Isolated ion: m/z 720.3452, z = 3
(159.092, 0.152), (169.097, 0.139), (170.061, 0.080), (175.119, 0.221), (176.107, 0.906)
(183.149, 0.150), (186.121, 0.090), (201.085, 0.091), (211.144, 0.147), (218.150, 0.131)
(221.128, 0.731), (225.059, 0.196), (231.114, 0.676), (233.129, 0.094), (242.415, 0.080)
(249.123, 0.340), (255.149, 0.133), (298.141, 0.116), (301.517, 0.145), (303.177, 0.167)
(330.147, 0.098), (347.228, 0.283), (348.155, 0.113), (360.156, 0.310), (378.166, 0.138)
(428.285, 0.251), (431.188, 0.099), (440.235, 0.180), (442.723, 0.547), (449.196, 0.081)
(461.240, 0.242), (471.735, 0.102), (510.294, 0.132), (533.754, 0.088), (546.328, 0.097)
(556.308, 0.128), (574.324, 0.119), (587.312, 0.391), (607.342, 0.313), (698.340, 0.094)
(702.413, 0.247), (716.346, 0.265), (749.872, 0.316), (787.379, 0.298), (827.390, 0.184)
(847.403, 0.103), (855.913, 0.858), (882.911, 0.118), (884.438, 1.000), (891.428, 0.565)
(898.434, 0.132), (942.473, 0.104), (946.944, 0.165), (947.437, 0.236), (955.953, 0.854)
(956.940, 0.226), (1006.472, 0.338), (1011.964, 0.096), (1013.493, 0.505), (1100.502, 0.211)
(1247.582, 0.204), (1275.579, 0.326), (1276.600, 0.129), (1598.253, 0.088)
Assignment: FTEAPDRLESEPAEFHQR (99%)
Modified residues: none | Elemental formula: C94H139N27O32 | Calculated monoisotopic mass: 2158.0079 Da | Precursor mass error: +2.7 ppm | Cleavages seen: 14 of 17 | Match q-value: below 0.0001 | Taxon: Streptomyces peucetius | Measured neutral mass: 2158.014 Da
Ion assignments:
ion	m/z
y1+	175.119
y2+	303.177
y3+	440.235
y4+	587.312
y5+	716.346
y6+	787.379
y7+	884.438
y7++	442.723
y8+	1013.493
y9+	1100.502
y12++	749.872
y14++	855.913
y15++	891.428
y16++	955.953
y17++	1006.472
b2+	249.123
b3+	378.166
b4+	449.196
b11+	1275.579
y5-H2O+	698.340
y14-NH3++	847.403
y15-NH3++	882.911
y16-H2O++	946.944
y16-NH3++	947.437
b2-H2O+	231.114
b3-H2O+	360.156
b4-H2O+	431.188
a2+	221.128
a11+	1247.582
internal-AP	169.097
internal-EA	201.085
internal-EAP	298.141
internal-AEF-H2O	330.147
internal-AEF	348.155

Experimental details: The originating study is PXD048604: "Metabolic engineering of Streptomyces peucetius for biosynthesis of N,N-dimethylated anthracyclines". Material from Streptomyces peucetius subsp. caesius was analysed. The proteins underwent trypsin digestion. Instrument and fragmentation method: Q Exactive HF, HCD.